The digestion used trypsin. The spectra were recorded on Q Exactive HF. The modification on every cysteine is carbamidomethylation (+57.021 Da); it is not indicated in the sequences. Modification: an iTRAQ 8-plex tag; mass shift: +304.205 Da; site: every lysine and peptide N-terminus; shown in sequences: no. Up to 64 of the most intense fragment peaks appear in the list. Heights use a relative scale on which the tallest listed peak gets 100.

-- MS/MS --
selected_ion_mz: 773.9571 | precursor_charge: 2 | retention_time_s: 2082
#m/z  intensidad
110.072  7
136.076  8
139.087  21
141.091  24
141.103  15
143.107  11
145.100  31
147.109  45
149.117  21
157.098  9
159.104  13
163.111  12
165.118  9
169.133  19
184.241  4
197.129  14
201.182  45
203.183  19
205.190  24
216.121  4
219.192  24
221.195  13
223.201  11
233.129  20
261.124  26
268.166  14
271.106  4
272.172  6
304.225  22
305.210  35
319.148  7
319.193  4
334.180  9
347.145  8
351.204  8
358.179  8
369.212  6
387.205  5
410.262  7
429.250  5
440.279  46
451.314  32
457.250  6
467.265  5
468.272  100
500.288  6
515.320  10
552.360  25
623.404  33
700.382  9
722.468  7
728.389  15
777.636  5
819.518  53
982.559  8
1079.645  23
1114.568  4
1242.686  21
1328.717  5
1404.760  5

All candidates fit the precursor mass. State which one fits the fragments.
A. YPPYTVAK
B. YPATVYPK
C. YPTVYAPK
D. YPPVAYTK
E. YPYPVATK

YPYPVATK, candidate E. Per candidate, the matched b and y ions number 4 for A, 3 for B, 3 for C, 4 for D and 9 for E.

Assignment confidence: high, 99%
Labelled peaks: 136.076 imm. Y, 268.166 internal-PVA, 305.210 tag ion, 369.212 internal-PVAT, 410.262 y5^2, 440.279 a1, 451.314 y1, 468.272 b1, 552.360 y2, 623.404 y3, 700.382 a3, 722.468 y4, 728.389 b3, 819.518 y5, 1079.645 y7